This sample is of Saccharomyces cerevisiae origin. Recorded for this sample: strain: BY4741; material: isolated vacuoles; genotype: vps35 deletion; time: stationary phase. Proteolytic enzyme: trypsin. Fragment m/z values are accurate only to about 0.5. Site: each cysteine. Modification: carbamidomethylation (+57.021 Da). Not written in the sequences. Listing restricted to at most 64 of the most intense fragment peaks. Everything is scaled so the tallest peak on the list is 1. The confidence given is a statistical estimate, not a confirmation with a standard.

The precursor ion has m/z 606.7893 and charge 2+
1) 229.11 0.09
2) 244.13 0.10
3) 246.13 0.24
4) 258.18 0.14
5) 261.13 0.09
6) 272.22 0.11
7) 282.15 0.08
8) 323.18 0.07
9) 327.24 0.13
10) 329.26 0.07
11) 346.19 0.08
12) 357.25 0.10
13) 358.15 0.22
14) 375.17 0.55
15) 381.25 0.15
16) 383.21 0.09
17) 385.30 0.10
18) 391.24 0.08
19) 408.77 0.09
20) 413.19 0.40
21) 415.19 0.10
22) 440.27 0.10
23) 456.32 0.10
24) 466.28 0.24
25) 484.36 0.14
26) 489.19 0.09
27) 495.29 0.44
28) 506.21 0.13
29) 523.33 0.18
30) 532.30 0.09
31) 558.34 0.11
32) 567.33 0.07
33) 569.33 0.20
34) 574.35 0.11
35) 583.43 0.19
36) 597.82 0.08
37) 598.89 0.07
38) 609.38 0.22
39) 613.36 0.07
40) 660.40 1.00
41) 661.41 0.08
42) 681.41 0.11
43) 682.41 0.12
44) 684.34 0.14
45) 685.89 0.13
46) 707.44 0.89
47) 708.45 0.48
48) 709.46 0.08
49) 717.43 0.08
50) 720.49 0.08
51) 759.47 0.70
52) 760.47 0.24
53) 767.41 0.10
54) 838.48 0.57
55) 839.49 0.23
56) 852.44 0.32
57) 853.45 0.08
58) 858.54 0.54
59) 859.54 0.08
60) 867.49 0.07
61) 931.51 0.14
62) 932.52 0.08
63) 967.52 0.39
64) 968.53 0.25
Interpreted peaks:
229.11 b2-NH3+
246.13 b2+
357.25 b3-H2O+
358.15 b3-NH3+
375.17 b3+
381.25 y3+
484.36 y8++
489.19 b4-NH3+
495.29 y4+
506.21 b4+
597.82 parent-H2O++
707.44 y6+
708.45 y6+ isotope
838.48 y7+
839.49 y7+ isotope
967.52 y8+
968.53 y8+ isotope
Candidate: MNEMVLNYAK - 99%
Formula: C52H85N13O16S2
Theoretical neutral mass: 1211.5679 Da
Bonds covered: 5 of 9
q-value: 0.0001
Protein: Uncharacterized oxidoreductase AIM33 (AIM33, Q04516)
Residues: 283-292
Organism: Saccharomyces cerevisiae